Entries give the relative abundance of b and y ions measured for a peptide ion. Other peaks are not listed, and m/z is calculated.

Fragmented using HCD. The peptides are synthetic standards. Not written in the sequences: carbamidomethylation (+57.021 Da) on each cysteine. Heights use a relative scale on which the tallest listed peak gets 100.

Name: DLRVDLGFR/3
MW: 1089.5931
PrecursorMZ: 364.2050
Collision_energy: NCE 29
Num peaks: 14
161.5973 2 y2 2+
175.1190 35 y1
193.1133 2 b3 2+
229.1183 4 b2
322.1874 23 y2
379.2088 100 y3
385.2194 17 b3
431.7483 42 y7 2+
484.2878 29 b4
488.2903 9 y8 2+
492.2929 27 y4
599.3148 67 b5
607.3198 9 y5
706.3882 4 y6

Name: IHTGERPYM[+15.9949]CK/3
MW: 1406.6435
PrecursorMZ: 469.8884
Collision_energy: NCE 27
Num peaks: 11
147.1128 1 y1
251.1503 32 b2
307.1435 3 y2
352.1979 3 b3
435.7017 1 y6 2+
528.7337 13 y8 2+
538.2620 2 b5
579.2575 100 y9 2+
631.2762 2 b10 2+
647.7870 19 y10 2+
714.2949 3 y5

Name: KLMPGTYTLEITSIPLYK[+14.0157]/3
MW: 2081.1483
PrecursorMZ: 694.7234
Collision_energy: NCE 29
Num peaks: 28
161.1284 3 y1
242.1863 1 b2
267.6679 4 y4 2+
324.1918 7 y2
373.2268 28 b3
418.2498 1 y7 2+
437.2758 1 y3
446.7335 8 b8 2+
474.7919 1 y8 2+
527.3010 1 b5
534.3286 83 y4
567.7968 12 b10 2+
624.3389 4 b11 2+
628.3487 9 b6
647.4127 24 y5
674.8627 6 b12 2+
734.4447 63 y6
791.4120 10 b7
835.4924 100 y7
855.4716 2 y15 2+
892.4597 23 b8
948.5764 37 y8
977.5339 3 y17 2+
1005.5438 21 b9
1077.6190 21 y9
1134.5863 60 b10
1190.7031 4 y10
1247.6704 8 b11

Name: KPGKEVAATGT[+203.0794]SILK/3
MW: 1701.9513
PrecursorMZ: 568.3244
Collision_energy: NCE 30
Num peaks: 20
147.1128 53 y1
226.1550 68 b2
260.1969 100 y2
283.1765 38 b3
355.7134 9 b7 2+
373.2809 21 y3
391.2320 9 b8 2+
411.2714 39 b4
460.3130 16 y4
532.7953 4 y9 2+
540.3140 18 b5
582.3295 8 y10 2+
639.3824 40 b6
710.4196 33 b7
722.3881 8 b13 2+
781.4567 34 b8
821.4615 32 y6
882.5043 13 b9
922.5092 27 y7
993.5463 9 y8

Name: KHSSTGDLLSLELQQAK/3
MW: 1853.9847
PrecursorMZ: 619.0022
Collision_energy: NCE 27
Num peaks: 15
147.1128 29 y1
346.2085 14 y3
357.1643 29 b7 2+
413.7063 43 b8 2+
470.2484 43 b9 2+
474.2671 29 y4
513.7643 43 b10 2+
634.8277 29 b12 2+
713.3213 14 b7
716.3937 100 y6
826.4053 71 b8
829.4778 43 y7
916.5098 86 y8
939.4894 29 b9
1026.5215 14 b10

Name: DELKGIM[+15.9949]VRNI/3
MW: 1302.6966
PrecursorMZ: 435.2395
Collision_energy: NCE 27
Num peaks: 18
132.1019 5 y1
245.0768 34 b2
324.6785 6 y5 2+
358.1609 2 b3
402.2459 12 y3
473.7787 46 y8 2+
501.3144 29 y4
529.7868 3 b9 2+
530.3208 100 y9 2+
543.2773 5 b5
586.8082 12 b10 2+
594.8421 6 y10 2+
648.3497 14 y5
656.3614 8 b6
761.4338 2 y6
803.3968 1 b7
818.4553 30 y7
946.5502 1 y8

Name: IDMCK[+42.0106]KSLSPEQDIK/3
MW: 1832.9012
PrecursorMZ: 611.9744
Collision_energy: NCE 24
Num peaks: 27
147.1128 5 y1
229.1183 21 b2
260.1969 19 y2
365.1925 27 y6 2+
408.7085 16 y7 2+
409.6986 1 b6 2+
453.2146 9 b7 2+
503.2824 2 y4
509.7567 8 b8 2+
520.1894 1 b4
553.2726 19 b9 2+
572.8140 5 y10 2+
632.3250 2 y5
657.8668 10 y11 2+
690.2949 6 b5
729.3777 62 y6
737.8821 25 y12 2+
787.8631 12 b13 2+
803.4024 85 y13 2+
816.4098 36 y7
818.3899 2 b6
860.9158 100 y14 2+
905.4219 8 b7
929.4938 6 y8
1016.5259 4 y9
1018.5060 6 b8
1105.5381 12 b9

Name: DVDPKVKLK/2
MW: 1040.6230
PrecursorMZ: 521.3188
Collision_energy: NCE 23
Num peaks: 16
147.1128 17 y1
215.1026 30 b2
260.1969 8 y2
330.1296 67 b3
356.7576 100 y6 2+
388.2918 5 y3
414.2711 49 y7 2+
448.2660 2 b8 2+
463.8053 52 y8 2+
487.3603 3 y4
615.4552 2 y5
654.3457 5 b6
712.5080 76 y6
782.4407 6 b7
827.5349 18 y7
895.5247 14 b8

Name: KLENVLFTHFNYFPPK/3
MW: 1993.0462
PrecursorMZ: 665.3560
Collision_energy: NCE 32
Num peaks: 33
147.1128 7 y1
242.1863 5 b2
243.1396 3 b4 2+
244.1656 44 y2
341.2183 100 y3
371.2289 4 b3
485.2718 1 b4
488.2867 5 y4
525.2638 8 y8 2+
541.8033 7 b9 2+
575.7877 3 y9 2+
584.3402 8 b5
615.3375 7 b10 2+
649.3218 3 y10 2+
651.3501 2 y5
672.3589 30 b11 2+
697.4243 6 b6
705.8639 4 y11 2+
753.8906 25 b12 2+
755.3981 3 y12 2+
765.3930 6 y6
812.4196 2 y13 2+
827.4248 9 b13 2+
844.4927 4 b7
876.9409 6 y14 2+
912.4614 11 y7
933.4828 4 y15 2+
945.5404 7 b8
1049.5204 5 y8
1082.5994 2 b9
1150.5680 5 y9
1297.6365 5 y10
1410.7205 2 y11

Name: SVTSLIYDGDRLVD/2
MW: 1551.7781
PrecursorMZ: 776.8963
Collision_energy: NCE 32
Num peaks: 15
187.1077 30 b2
233.1132 4 y2
288.1554 12 b3
375.1874 5 b4
488.2715 7 b5
502.2984 11 y4
617.3253 6 y5
674.3468 34 y6
789.3737 43 y7
952.4371 100 y8
1065.5211 54 y9
1178.6052 16 y10
1207.5953 6 b11
1265.6372 13 y11
1366.6849 9 y12

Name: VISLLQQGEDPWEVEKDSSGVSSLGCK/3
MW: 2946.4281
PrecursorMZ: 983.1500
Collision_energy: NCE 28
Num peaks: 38
147.1128 7 y1
213.1598 42 b2
300.1918 44 b3
307.1435 13 y2
364.1649 29 y3
413.2758 39 b4
477.2490 11 y4
526.3599 15 b5
564.2810 15 y5
612.7981 6 y12 2+
651.3130 33 y6
654.4185 7 b6
677.3194 7 y13 2+
726.8536 8 y14 2+
750.3815 4 y7
782.4771 6 b7
791.3749 9 y15 2+
807.4029 15 y8
884.4146 9 y16 2+
894.4349 12 y9
932.9409 100 y17 2+
981.4670 29 y10
983.9915 15 b17 2+
990.4544 18 y18 2+
1027.5074 2 b18 2+
1054.9757 8 y19 2+
1083.4865 63 y20 2+
1096.4939 22 y11
1147.5157 29 y21 2+
1211.5450 26 y22 2+
1224.5889 15 y12
1268.0870 25 y23 2+
1324.6290 4 y24 2+
1353.6315 22 y13
1368.1450 20 y25 2+
1452.6998 16 y14
1581.7424 7 y15
1864.8745 17 y17

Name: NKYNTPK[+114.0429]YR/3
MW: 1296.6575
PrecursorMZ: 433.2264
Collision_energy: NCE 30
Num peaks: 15
136.0744 17 immonium Y
175.1190 13 y1
243.1452 10 b2
338.1823 38 y2
339.1901 74 y4 2+
389.7140 4 y5 2+
406.2085 12 b3
520.2514 20 b4
580.3202 30 y3
592.3146 16 y8 2+
621.2991 5 b5
677.3729 100 y4
718.3519 3 b6
778.4206 8 y5
892.4636 7 y6